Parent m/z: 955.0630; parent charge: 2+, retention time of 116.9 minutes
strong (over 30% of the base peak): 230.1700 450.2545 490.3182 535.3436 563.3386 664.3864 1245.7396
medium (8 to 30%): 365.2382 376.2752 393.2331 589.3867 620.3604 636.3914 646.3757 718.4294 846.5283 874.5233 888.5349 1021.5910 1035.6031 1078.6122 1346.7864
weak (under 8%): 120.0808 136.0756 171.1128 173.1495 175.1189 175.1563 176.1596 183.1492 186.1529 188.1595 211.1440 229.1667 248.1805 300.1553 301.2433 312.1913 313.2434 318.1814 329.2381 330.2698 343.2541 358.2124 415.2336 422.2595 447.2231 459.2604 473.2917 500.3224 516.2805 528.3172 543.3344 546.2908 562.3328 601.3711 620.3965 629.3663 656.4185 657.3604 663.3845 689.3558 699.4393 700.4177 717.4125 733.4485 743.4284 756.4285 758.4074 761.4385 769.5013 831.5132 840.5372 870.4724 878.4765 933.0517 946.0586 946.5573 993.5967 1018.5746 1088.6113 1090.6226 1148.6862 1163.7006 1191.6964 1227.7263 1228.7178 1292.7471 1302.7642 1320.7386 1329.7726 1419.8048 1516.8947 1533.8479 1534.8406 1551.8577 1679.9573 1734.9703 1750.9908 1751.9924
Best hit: [TMT6plex]-YGITPIFGIEVNK[TMT6plex]
Estimated confidence: 99%
Competing matches: none
Modified residues: a TMT 6/10/11-plex tag on the N-terminus and a TMT 6/10/11-plex tag on K13 | Molecular formula: C85[13C]8H147N17[15N]2O23 | Theoretical neutral mass: 1908.1126 Da | Mass error: -0.6 ppm | Bond coverage: 12 of 12 | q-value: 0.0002 | Organism: Drosophila melanogaster | Measured neutral mass: 1908.111 Da
Annotated peaks: y(1) +K[TMT6plex] (376.2752); y(2) +N (490.3182); y(3) +V (589.3867); y(4) +E (718.4294); y(5) +I (831.5132); y(6) +G (888.5349); y(7) +F (1035.6031); y(8) +I (1148.6862); y(9) +P (1245.7396); y(10) +T (1346.7864); y(12) +GI (1516.8947); b(1) +[TMT6plex]-Y (393.2331); b(2) +G (450.2545); b(3) +I (563.3386); b(4) +T (664.3864); b(5) +P (761.4385); b(6) +I (874.5233); b(7) +F (1021.5910); b(8) +G (1078.6122); b(9) +I (1191.6964); b(10) +E (1320.7386); b(11) +V (1419.8048); b(12) +N (1533.8479); y(2)-NH3 (473.2917); y(4)-H2O (700.4177); y(7)-NH3 (1018.5746); y(9)-H2O (1227.7263); y(9)-NH3 (1228.7178); b(4)-H2O (646.3757); b(5)-H2O (743.4284); a(1) (365.2382); a(2) (422.2595); a(3) (535.3436); a(4) (636.3914); a(5) (733.4485); a(6) (846.5283); a(7) (993.5967); a(9) (1163.7006); a(10) (1292.7471); precursor-H2O^2+ (946.0586); precursor-NH3^2+ (946.5573); internal-GI (171.1128); internal-PI-CO (183.1492); internal-PI (211.1440); internal-GIE (300.1553); internal-ITP (312.1913); internal-IFG (318.1814); internal-PIF (358.2124); internal-PIFG (415.2336); internal-FGIE (447.2231); internal-TPIF (459.2604); internal-PIFGI (528.3172); internal-PIFGIE (657.3604); Imm-F (120.0808); Imm-Y (136.0756); tag ion (230.1700); b(12) isotope (1534.8406)

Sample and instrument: The sample was obtained from Drosophila melanogaster. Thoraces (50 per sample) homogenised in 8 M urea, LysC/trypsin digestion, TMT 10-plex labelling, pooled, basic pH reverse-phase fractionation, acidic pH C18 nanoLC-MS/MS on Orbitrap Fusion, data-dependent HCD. The sample: run type: fraction series; strain: w1118; material: thorax (skeletal muscle), male; mixed conditions: age 1 week and 8 weeks; fraction: 11. Proteins were proteolysed with trypsin. Tandem mass spectra were obtained on Orbitrap Fusion by means of HCD fragmentation.